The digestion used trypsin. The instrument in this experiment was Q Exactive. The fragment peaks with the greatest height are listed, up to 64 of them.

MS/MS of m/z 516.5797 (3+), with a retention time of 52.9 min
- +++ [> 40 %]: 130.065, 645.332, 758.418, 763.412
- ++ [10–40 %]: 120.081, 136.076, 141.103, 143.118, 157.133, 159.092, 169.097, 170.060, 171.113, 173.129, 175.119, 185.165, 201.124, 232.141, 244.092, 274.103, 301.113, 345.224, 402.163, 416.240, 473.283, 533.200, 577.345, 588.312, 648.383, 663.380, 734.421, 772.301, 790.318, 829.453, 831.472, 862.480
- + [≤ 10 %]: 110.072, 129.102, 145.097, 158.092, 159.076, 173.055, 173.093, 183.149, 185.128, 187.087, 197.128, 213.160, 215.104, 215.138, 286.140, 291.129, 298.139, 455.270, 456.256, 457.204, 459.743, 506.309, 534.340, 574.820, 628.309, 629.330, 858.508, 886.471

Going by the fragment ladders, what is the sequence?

The precursor's neutral mass is 1546.717 Da, given m/z 516.5797 and charge 3+.

y series from the C-terminal end, starting value H2O + H+ (19.018):
y1 175.119: +156.101 = R
y2 232.141: +57.022 = G
y3 345.224: +113.083 = L/I
y4 473.283: +128.059 = Q
y5 588.312: +115.029 = D
y6 645.332: +57.020 = G
y7 758.418: +113.086 = L/I
y8 829.453: +71.035 = A
MH+ minus the last y ion: 718.27 = an open gap

Stepping through the b ions from the N-terminus, beginning from a proton (1.007):
b2 159.076: +158.069 = a gap, perhaps A + S, or G + T
b3 274.103: +115.027 = D
b4 402.163: +128.060 = Q
b5 533.200: +131.037 = M
b7 790.318: +257.118 = a gap, perhaps A + W, or E + K, or E + Q

b 533.200 plus y 829.453 differs from the neutral mass plus two protons by 186.08 = W

Partial sequence: [gap 158.069]DQMWALGDQLGR. Each L may be isoleucine.

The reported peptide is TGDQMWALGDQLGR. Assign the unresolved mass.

158.069 = TG (calculated 158.069)
Peptide mass: 1546.720 Da (calculated).

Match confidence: 0.99
What each peak is:
* 175.119 = y1
* 232.141 = y2
* 345.224 = y3
* 473.283 = y4
* 588.312 = y5
* 645.332 = y6
* 758.418 = y7
* 829.453 = y8
* 159.076 = b2
* 274.103 = b3
* 402.163 = b4
* 533.200 = b5
* 790.318 = b7
* 158.092 = y1-NH3
* 455.270 = y4-H2O
* 456.256 = y4-NH3
* 628.309 = y6-NH3
* 157.133 = int AL-CO
* 173.055 = int GD
* 185.128 = int AL
* 244.092 = int DQ
* 286.140 = int LGD
* 301.113 = int GDQ
* 159.092 = immonium W
Further peaks fit a co-eluting peptide: GLVDAAFLAR (2+), giving b2 171.113, y4 506.309, y5 577.345, y6 648.383, y7 763.412, y8 862.480